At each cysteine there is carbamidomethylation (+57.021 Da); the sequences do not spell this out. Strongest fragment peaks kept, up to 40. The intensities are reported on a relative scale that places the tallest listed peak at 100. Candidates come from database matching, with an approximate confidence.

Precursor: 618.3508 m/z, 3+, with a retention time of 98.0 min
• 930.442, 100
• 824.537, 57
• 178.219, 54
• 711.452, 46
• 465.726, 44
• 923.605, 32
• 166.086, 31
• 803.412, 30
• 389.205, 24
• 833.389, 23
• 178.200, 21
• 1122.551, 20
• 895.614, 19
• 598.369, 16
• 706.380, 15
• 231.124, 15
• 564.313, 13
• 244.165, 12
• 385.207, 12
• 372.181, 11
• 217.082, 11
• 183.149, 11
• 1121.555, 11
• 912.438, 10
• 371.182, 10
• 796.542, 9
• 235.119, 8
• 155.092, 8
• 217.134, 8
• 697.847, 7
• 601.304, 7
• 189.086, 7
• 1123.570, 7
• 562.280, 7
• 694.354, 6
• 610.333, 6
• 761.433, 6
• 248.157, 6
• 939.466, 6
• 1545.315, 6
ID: RGIISALLVPPETEETK, 90%
Modified residues: none | Calculated mass: 1852.0306 Da | Explained intensity: 47% | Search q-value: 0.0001 | Precursor neutral mass: 1852.031 Da | Order taken from the database: R1-A6, P11-K17
Annotated peaks: 465.726 = y8++; 598.369 = b6; 711.452 = b7; 796.542 = a8; 824.537 = b8; 833.389 = y7; 895.614 = a9; 912.438 = y8-H2O; 923.605 = b9; 930.442 = y8

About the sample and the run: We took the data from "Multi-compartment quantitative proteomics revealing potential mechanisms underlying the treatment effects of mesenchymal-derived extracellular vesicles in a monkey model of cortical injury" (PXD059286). The sample was prepared from Macaca mulatta. The sample: material: depleted plasma; health: cortical injury of primary motor cortex; time: 14 days after injury (before second infusion). For digestion, trypsin was used. Fragmentation: HCD; instrument: Orbitrap Fusion Lumos.